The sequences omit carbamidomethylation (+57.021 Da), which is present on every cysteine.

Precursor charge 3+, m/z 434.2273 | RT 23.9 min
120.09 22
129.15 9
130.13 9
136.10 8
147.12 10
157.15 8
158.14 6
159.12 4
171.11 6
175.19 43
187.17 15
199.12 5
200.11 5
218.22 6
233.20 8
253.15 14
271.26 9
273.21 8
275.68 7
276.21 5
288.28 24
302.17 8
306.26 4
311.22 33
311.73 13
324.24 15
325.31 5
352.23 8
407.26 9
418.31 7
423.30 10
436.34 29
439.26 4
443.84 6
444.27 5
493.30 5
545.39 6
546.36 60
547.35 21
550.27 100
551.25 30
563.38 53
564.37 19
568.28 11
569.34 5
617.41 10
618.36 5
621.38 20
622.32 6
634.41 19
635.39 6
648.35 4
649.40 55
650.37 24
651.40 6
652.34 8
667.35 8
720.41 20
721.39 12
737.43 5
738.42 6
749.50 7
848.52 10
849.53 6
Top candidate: ESVHDVAQFIR (prob. 99%)
PTMs: none
Molecular formula: C57H89N17O18
Mass error: +2.2 ppm
Share of listed intensity explained: 56%
Bond coverage: 7 of 10
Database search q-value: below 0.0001
From protein: NADH dehydrogenase (Ubiquinone) 30 kDa subunit (Nmar_0278, A9A346)
Position in protein: 73-83
Fragment ions: 120.09 -> imm(F), 157.15 -> y1-H2O, 175.19 -> y1, 199.12 -> b2-H2O, 271.26 -> y2-NH3, 275.68 -> b5-H2O²⁺, 288.28 -> y2, 418.31 -> y3-NH3, 493.30 -> y8²⁺, 545.39 -> y4-H2O, 546.36 -> y4-NH3, 547.35 -> y4-NH3 iso1, 550.27 -> b5-H2O, 551.25 -> b5-H2O iso1, 563.38 -> y4, 564.37 -> y4 iso1, 568.28 -> b5, 569.34 -> b5 iso1, 617.41 -> y5-NH3, 618.36 -> y5-NH3 iso1, 634.41 -> y5, 635.39 -> y5 iso1, 667.35 -> b6, 720.41 -> b7-H2O, 738.42 -> b7, 848.52 -> y7, 849.53 -> y7 iso1

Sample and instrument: Sample species: Nitrosopumilus maritimus SCM1. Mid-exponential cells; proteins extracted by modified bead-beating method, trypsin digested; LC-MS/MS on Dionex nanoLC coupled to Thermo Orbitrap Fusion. Recorded for this sample: strain: SCM1; material: whole cells; medium: trace metal clean medium with 1 mM ammonia. The protein sample was treated with trypsin for digestion. Data were collected on Orbitrap Fusion. Fragment m/z values are accurate only to about 0.5.